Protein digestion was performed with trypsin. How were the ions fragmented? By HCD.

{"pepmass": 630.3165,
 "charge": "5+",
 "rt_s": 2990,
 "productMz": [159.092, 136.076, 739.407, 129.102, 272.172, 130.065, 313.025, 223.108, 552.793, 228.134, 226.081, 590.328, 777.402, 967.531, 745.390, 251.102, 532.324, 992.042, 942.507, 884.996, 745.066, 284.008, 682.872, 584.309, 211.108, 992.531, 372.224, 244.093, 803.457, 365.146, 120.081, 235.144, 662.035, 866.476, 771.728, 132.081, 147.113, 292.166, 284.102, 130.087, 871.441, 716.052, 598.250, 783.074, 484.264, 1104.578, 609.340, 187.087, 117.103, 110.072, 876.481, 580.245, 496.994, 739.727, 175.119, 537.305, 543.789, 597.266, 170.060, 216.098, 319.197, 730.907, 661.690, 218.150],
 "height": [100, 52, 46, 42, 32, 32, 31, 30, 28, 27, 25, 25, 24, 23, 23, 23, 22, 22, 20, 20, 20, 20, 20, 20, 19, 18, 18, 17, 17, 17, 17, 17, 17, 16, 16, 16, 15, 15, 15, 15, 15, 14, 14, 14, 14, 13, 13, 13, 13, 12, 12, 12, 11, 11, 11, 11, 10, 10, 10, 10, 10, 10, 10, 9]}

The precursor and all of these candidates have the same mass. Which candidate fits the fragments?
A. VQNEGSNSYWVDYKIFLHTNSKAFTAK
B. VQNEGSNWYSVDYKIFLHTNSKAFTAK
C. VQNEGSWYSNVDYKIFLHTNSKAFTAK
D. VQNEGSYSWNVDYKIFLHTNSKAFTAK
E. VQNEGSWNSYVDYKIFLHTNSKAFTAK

Answer: E
Count the b and y ions that match: 19 for A, 20 for B, 20 for C, 19 for D and 22 for E.

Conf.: high
Identified fragments: 110.072 imm. H | 120.081 imm. F | 129.102 y1-H2O | 130.087 y1-NH3 | 136.076 imm. Y | 147.113 y1 | 159.092 imm. W | 211.108 b2-NH3 | 216.098 internal-TN | 218.150 y2 | 223.108 internal-SY-CO | 226.081 internal-NE-H2O | 228.134 b2 | 244.093 internal-NE | 251.102 internal-SY | 292.166 internal-YK | 319.197 y3 | 365.146 internal-NSY | 484.264 y9(2+) | 537.305 y5 | 543.789 y10-H2O(2+) | 552.793 y10(2+) | 590.328 y15(3+) | 597.266 b6-H2O | 598.250 b6-NH3 | 609.340 y11(2+) | 661.690 y17(3+) | 682.872 y12(2+) | 716.052 y18(3+) | 730.907 y13-NH3(2+) | 739.407 y13(2+) | 745.066 y19(3+) | 783.074 y20(3+) | 803.457 y14(2+) | 866.476 y8 | 876.481 y15-NH3(2+) | 884.996 y15(2+) | 942.507 y16(2+) | 967.531 y9 | 992.042 y17(2+) | 1104.578 y10